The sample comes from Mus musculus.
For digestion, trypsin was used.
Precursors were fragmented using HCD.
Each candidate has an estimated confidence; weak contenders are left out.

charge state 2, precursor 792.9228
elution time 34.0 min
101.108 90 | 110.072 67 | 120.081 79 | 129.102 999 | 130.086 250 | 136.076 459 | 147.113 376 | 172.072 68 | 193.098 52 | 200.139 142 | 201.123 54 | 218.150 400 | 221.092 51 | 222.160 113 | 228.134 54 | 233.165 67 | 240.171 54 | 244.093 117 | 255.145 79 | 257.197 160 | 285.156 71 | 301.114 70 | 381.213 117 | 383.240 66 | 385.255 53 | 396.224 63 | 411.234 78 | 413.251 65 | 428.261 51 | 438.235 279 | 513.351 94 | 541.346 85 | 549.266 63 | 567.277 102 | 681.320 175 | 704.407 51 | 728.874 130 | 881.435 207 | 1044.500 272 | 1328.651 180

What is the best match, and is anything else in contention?
KKGNIYSLNEGYAK (confidence 99%)

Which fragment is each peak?
129.102 -> y(1)-H2O; 136.076 -> Y immonium; 218.150 -> y(2); 147.113 -> y(1); 438.235 -> y(4); 1044.500 -> y(9); 130.086 -> y(1)-NH3; 881.435 -> y(8); 1328.651 -> y(12); 681.320 -> y(6); 257.197 -> b(2); 200.139 -> y(2)-H2O; 728.874 -> y(13)++; 244.093 -> NE internal; 381.213 -> y(3); 567.277 -> y(5); 513.351 -> a(5); 101.108 -> a(1); 541.346 -> b(5); 411.234 -> b(4)-NH3; 285.156 -> GNI internal; 301.114 -> NEG internal; 172.072 -> GN internal; 413.251 -> KGNI internal; 549.266 -> y(5)-H2O; 396.224 -> b(7)++; 201.123 -> y(2)-NH3; 240.171 -> b(2)-NH3; 228.134 -> NI internal; 193.098 -> GY-CO internal; 221.092 -> GY internal; 704.407 -> b(6); 428.261 -> b(4)

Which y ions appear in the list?
y1, y2, y3, y4, y5, y6, y8, y9, y12 and y13.